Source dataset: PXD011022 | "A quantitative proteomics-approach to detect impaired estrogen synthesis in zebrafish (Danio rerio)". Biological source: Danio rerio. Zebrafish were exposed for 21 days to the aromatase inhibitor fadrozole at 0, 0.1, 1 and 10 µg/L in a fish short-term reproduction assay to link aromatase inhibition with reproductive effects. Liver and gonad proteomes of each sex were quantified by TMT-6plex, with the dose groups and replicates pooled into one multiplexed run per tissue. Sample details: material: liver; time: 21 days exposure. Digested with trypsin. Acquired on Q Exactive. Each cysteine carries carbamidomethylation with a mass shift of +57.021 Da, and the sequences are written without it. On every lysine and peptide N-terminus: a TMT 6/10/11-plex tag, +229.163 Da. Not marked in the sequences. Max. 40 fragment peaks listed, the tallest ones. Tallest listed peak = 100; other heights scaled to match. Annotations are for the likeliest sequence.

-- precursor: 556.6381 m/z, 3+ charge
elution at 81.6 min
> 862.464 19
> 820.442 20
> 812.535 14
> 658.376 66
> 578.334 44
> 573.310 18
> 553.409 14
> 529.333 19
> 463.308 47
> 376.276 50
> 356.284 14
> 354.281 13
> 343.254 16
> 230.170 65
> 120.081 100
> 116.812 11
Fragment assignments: [(376.276, "y1"), (463.308, "y2"), (578.334, "y3"), (343.254, "b1"), (529.333, "b2"), (658.376, "b3"), (862.464, "b5"), (120.081, "imm F"), (230.170, "tag ion")]
Ranking:
- LWEFGEVDSK (confidence 99%)
Calculated monoisotopic mass: 1666.8972 Da
Error: -2.8 ppm
Bond coverage: 7 of 9
Protein match: Ependymin-like 1 (epdl1, F1RA32)
Protein positions: 63-72
Taxon: Danio rerio
Precursor neutral mass: 1666.892 Da